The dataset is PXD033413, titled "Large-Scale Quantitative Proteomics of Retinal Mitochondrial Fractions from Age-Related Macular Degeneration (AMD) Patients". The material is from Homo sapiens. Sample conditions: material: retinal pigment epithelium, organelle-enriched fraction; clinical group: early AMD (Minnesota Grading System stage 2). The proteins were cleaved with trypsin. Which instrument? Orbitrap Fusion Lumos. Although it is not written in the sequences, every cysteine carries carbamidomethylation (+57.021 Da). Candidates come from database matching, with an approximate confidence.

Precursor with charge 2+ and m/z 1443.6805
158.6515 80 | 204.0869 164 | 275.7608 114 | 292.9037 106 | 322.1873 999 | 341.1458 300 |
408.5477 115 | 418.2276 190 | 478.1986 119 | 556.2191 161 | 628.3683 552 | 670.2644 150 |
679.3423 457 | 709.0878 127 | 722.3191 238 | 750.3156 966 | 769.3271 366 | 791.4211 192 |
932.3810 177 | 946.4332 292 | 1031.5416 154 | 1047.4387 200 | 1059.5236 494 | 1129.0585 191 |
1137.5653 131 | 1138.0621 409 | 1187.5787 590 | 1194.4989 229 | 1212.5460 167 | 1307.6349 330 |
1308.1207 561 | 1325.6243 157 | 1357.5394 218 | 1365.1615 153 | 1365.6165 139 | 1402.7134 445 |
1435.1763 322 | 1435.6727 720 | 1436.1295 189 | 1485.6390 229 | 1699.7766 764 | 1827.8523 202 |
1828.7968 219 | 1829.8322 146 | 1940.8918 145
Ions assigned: {"y2": 322.1873, "y5": 679.3423, "y10": 1212.5460, "y11": 1325.6243, "y14": 1699.7766, "y15": 1827.8523, "y16": 1940.8918, "y19^2+": 1137.5653, "y22^2+": 1307.6349, "b7": 750.3156, "b9": 946.4332, "b10": 1059.5236, "b11": 1187.5787, "y19-NH3^2+": 1129.0585, "a7": 722.3191, "precursor-NH3^2+": 1435.1763, "internal PQD": 341.1458, "precursor-NH3^2+ M+1": 1435.6727}
Shortlist: {"SANPQDHPVIQPNYLSTETDIEDFR": "very likely"}
Mods: none | Explained intensity: 56% | Cleavages seen: 10 of 24 | Source protein: Choline dehydrogenase, mitochondrial (CHDH, Q8NE62) | Location: 439-463 | Measured neutral mass: 2885.346 Da | Residues whose order the peaks leave open: S1-N3, P4-D6, P8-V9, P12-Y14, S16-D20, I21-D23, F24-R25
Apparently also in the isolation window: GTHMENVYDFYKPNLASEYPIVDGK (2+, m/z 1444.18): y4 418.2276, b5 556.2191, y6 628.3683, b6 670.2644, b7 769.3271